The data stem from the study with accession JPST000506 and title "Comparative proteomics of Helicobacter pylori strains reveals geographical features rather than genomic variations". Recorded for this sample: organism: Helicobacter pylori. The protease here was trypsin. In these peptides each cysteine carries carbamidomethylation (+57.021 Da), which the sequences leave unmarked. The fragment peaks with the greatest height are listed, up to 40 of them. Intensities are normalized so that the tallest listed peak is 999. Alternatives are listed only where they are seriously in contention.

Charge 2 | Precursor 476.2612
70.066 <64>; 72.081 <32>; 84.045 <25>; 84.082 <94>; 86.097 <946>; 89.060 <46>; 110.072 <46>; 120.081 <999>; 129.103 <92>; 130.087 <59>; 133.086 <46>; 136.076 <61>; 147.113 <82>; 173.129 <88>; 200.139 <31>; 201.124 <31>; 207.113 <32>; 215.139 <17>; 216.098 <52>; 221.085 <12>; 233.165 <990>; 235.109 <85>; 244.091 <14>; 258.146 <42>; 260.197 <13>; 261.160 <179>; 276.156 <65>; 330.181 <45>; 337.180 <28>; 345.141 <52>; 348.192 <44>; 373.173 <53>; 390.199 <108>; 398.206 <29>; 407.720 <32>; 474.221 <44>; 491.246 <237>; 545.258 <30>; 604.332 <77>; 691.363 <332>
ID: LFSITNEK
Estimated confidence: 0.50
Lower-ranked matches: LFSLTNEK (0.50)
Assigned peaks for the leading candidate: 84.045 = imm. E-H2O, 84.082 = imm. K-NH3, 86.097 = imm. L/I, 120.081 = imm. F, 129.103 = y1-H2O, 130.087 = y1-NH3, 147.113 = y1, 173.129 = internal SI-CO, 201.124 = internal SI, 207.113 = internal FS-CO, 215.139 = internal IT, 216.098 = internal TN, 233.165 = a2, 235.109 = internal FS, 244.091 = internal NE, 258.146 = y2-H2O, 261.160 = b2, 276.156 = y2, 330.181 = b3-H2O, 337.180 = y6-H2O 2+, 345.141 = internal TNE, 348.192 = b3, 373.173 = y3-NH3, 390.199 = y3, 474.221 = y4-NH3, 491.246 = y4, 604.332 = y5, 691.363 = y6